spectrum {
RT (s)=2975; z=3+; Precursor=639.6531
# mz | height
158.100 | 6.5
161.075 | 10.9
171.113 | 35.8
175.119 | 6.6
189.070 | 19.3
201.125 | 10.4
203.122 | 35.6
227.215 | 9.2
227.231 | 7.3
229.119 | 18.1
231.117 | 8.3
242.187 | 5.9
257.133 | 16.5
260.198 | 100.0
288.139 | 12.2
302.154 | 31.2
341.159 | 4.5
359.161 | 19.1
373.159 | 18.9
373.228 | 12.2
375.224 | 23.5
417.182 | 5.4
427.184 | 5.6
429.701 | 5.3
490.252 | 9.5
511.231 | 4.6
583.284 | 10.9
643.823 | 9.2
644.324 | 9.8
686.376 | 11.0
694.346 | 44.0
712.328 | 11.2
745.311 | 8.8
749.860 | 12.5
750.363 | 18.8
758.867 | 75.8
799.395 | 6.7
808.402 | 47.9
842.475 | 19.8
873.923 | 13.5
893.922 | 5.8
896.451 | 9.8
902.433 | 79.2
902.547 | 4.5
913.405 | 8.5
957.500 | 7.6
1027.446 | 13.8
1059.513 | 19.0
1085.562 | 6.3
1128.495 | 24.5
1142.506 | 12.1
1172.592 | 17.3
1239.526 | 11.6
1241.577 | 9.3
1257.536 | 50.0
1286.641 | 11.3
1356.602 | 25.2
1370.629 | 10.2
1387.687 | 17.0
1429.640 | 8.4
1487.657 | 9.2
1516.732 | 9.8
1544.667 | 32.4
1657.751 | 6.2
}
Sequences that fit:
* IGMVETNSQDRPVDDIK [very strong, 99%]
Calculated monoisotopic mass: 1915.9309 Da; Mass error: +3.4 ppm; Bonds covered: 14 of 16; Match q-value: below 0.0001; Taxon: Danio rerio
Assigned peaks:
internal GM-CO: 161.075
b2: 171.113
internal GM: 189.070
internal VE-CO: 201.125
internal MV-CO: 203.122
internal VE: 229.119
internal MV: 231.117
y2-H2O: 242.187
y2: 260.198
internal GMV: 288.139
b3: 302.154
y3: 375.224
internal GMVE: 417.182
internal PVDD: 427.184
y4: 490.252
y11^2: 643.823
y11^2 M+1: 644.324
y6: 686.376
y12^2: 694.346
y13-H2O^2: 749.860
y13-H2O^2 M+1: 750.363
y13^2: 758.867
y14-H2O^2: 799.395
y14^2: 808.402
y7: 842.475
y15^2: 873.923
y16-NH3^2: 893.922
y16^2: 902.433
y8: 957.500
y9: 1085.562
y10: 1172.592
y11: 1286.641
y12: 1387.687
y13: 1516.732
b15: 1657.751

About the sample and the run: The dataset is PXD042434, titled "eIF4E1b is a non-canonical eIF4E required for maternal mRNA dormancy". Source organism: Danio rerio. Proteins were subjected to digestion with trypsin. Fragment ions were generated by HCD.